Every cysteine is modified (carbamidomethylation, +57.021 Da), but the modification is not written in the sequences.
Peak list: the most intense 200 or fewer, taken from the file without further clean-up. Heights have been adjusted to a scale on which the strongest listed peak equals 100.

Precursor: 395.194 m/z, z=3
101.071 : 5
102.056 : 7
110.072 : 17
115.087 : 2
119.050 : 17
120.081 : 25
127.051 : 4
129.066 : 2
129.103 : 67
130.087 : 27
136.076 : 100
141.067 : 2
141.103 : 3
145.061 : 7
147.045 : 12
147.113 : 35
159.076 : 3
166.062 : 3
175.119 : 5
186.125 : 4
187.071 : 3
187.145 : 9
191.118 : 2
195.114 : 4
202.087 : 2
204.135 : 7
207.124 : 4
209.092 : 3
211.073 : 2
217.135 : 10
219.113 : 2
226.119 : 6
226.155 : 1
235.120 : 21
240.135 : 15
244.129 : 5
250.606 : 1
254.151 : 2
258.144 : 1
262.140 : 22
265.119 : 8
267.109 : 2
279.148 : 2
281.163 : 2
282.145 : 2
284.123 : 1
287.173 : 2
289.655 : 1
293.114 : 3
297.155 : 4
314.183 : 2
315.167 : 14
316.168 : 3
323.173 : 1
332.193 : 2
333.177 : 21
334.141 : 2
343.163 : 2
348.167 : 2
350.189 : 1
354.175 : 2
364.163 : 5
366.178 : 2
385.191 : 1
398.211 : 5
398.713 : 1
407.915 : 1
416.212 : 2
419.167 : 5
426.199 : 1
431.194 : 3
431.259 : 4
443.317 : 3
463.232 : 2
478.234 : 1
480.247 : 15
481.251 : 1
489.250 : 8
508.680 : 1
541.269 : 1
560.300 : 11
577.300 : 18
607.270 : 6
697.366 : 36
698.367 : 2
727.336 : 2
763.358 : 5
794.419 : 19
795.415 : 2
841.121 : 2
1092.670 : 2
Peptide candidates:
- YEKGEPFADK [confident]
PTMs: none
Share of listed intensity explained: 59%
Protein: Efflux RND transporter periplasmic adaptor subunit (FUT82_12195, A0A0B7GRZ7)
Position in protein: 277-286
Identified fragments:
y1 147.113
y2 262.140
y3 333.177
y4 480.247
y5 577.300
y7 763.358
b2 293.114
b4 478.234
b5 607.270
b7(2+) 426.199
y1-H2O 129.103
y1-NH3 130.087
y2-H2O 244.129
y3-H2O 315.167
a2 265.119
int GE-CO 159.076
int KG 186.125
int GE 187.071
int FA-CO 191.118
int FA 219.113
int EK-H2O 240.135
int EK 258.144
int GEP 284.123
int PFA 316.168
int FAD 334.141
int GEPF 431.194
Imm-E 102.056
Imm-F 120.081
Imm-Y 136.076
y4 isotope 481.251
Probably mixed in: DGTIPHEVQGK/3 at m/z 394.20, with y2 204.135, y3 332.193, y4 431.259, y6 697.366, y7 794.419

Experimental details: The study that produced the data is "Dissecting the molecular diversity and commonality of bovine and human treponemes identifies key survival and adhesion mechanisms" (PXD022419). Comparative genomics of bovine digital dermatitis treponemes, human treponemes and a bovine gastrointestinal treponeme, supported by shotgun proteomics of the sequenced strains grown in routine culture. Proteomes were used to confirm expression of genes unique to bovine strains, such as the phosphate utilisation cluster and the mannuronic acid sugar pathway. Proteolytic enzyme: trypsin. Instrument for these spectra: Q Exactive.